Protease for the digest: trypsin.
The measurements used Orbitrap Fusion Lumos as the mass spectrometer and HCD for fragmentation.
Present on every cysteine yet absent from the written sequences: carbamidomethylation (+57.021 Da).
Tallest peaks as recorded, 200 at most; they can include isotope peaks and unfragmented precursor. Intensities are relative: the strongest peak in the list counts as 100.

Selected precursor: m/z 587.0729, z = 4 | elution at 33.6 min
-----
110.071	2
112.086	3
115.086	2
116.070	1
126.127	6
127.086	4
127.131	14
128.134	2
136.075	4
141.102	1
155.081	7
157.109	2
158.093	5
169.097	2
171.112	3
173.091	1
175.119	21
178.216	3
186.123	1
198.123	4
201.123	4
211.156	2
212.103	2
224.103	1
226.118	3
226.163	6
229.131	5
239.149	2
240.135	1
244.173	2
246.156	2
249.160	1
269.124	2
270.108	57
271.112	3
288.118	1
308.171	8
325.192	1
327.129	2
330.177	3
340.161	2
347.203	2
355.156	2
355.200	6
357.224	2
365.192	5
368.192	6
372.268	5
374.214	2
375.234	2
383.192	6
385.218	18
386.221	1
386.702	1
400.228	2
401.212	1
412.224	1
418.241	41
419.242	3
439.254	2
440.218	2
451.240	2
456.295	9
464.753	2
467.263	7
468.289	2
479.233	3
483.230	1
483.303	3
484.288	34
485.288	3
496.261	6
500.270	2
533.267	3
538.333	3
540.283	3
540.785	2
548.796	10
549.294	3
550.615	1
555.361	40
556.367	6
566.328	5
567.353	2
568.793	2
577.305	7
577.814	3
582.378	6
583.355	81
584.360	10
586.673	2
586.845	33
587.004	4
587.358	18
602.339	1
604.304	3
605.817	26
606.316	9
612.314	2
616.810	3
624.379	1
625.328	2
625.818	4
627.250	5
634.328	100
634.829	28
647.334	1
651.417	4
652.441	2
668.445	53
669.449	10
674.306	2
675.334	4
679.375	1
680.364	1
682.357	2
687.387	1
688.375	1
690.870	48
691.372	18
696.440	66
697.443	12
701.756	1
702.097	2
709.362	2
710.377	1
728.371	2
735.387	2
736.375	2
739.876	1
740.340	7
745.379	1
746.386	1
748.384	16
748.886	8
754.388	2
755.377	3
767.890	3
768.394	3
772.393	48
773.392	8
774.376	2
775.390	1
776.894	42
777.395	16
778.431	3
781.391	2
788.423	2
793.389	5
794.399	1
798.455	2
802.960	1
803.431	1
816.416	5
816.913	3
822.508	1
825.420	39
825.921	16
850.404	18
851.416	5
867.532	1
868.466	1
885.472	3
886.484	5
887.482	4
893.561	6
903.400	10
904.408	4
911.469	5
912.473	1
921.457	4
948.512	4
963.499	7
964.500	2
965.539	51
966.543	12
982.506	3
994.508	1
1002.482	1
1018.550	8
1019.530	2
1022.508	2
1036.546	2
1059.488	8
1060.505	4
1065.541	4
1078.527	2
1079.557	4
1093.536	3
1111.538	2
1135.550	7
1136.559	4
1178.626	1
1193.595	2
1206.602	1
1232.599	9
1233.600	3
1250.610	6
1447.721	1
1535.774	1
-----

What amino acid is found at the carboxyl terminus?
Arginine, i.e. R.

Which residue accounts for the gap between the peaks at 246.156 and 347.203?
The residue mass of threonine (T) is 101.048, which matches the gap of 101.047.

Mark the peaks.
175.12 y1, 246.16 y2, 347.20 y3, 418.24 y4, 533.27 y5, 604.30 y6, 772.39 y8, 386.70 y8^2+, 464.75 y9^2+, 500.27 y10^2+, 548.80 y11^2+, 577.31 y12^2+, 605.82 y13^2+, 634.33 y14^2+, 690.87 y15^2+, 748.38 y16^2+, 776.89 y17^2+, 825.42 y18^2+, 550.62 y18^3+, 385.22 b3, 484.29 b4, 583.36 b5, 696.44 b6, 965.54 b9, 157.11 y1-H2O, 158.09 y1-NH3, 229.13 y2-NH3, 330.18 y3-NH3, 400.23 y4-H2O, 401.21 y4-NH3, 754.39 y8-H2O, 911.47 y9-NH3, 982.51 y10-NH3, 1079.56 y11-NH3, 540.28 y11-NH3^2+, 568.79 y12-NH3^2+, 1193.60 y13-NH3, 625.33 y14-H2O^2+, 625.82 y14-NH3^2+, 682.36 y15-NH3^2+, 739.88 y16-NH3^2+, 767.89 y17-H2O^2+, 816.42 y18-H2O^2+, 1036.55 y22-H2O^2+, 239.15 b2-NH3, 368.19 b3-NH3, 467.26 b4-NH3, 566.33 b5-NH3, 948.51 b9-NH3, 778.43 b16-H2O^2+, 357.22 a3, 456.30 a4, 555.36 a5, 668.45 a6, 127.09 PG-CO internal, 141.10 PA-CO internal, 155.08 PG internal, 169.10 PA internal, 171.11 LG internal, 173.09 AT internal, 212.10 GGP internal, 226.12 GPA internal, 240.14 PAA internal, 269.12 GGGP internal, 270.11 PGD internal, 288.12 DAT internal, 383.19 LPGD internal, 112.09 R-NH3 immonium, 271.11 PGD internal isotope, 386.22 b3 isotope, 419.24 y4 isotope, 485.29 b4 isotope, 540.79 y11-NH3^2+ isotope, 549.29 y11^2+ isotope, 556.37 a5 isotope, 584.36 b5 isotope, 606.32 y13^2+ isotope, 634.83 y14^2+ isotope, 669.45 a6 isotope, 691.37 y15^2+ isotope, 697.44 b6 isotope, 748.89 y16^2+ isotope, 768.39 y17-H2O^2+ isotope, 773.39 y8 isotope, 777.40 y17^2+ isotope, 816.91 y18-H2O^2+ isotope, 825.92 y18^2+ isotope, 912.47 y9-NH3 isotope, 966.54 b9 isotope

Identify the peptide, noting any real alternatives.
  RVEVVLPGDLGGGPARPAADATAR, high, 99%

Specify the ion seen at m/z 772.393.
You are looking at y8 at m/z 772.393, which corresponds to the last 8 residues (PAADATAR), charge 1+.

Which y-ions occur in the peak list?
y1, y2, y3, y4, y5, y6, y8, y9, y10, y11, y12, y13, y14, y15, y16, y17 and y18.

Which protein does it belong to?
Biotin-dependent acyl-coenzyme A carboxylase alpha3 subunit (KCV87_23990, A0AA45L456), residues 480 to 503.

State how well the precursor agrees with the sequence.
By calculation the m/z is 587.0726, which means an error of +0.6 ppm.